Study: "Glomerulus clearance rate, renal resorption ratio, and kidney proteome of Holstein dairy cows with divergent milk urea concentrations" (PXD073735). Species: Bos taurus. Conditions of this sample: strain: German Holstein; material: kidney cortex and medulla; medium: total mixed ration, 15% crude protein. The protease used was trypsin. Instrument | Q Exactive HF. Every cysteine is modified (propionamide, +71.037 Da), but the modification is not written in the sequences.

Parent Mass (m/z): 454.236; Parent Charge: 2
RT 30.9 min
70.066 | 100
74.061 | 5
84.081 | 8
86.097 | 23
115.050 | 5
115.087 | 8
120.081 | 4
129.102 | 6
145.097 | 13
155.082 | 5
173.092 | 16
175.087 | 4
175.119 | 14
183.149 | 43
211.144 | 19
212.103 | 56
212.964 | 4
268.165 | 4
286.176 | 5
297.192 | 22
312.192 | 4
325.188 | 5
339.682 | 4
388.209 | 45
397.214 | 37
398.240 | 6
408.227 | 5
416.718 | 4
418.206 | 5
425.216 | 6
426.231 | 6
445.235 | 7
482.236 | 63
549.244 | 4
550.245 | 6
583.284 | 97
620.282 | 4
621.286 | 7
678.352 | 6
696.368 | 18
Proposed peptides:
1. GGPLTGSYR (0.99)
Chemical formula: C39H62N12O13
Cleavages seen: 6 of 8
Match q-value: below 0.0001
From protein: Carbonic anhydrase (CA13, F1MIP9)
Location: 82-90
Precursor neutral mass: 906.457 Da
Order not shown by the fragments: S7-Y8
Matched peaks:
  70.066 imm. P
  583.284 y5
  482.236 y4
  212.103 b3
  388.209 y7-H2O 2+
  183.149 int. PL-CO
  397.214 y7 2+
  86.097 imm. L/I
  297.192 a4
  211.144 int. PL
  696.368 y6
  175.119 y1
  445.235 p-H2O 2+
  426.231 b5
  425.216 y3
  678.352 y6-H2O
  398.240 a5
  115.050 b2
  408.227 b5-H2O
  74.061 imm. T
  325.188 b4
  155.082 int. GP
  312.192 int. PLT
  339.682 y6-H2O 2+
  268.165 int. GPL
  416.718 y8-H2O 2+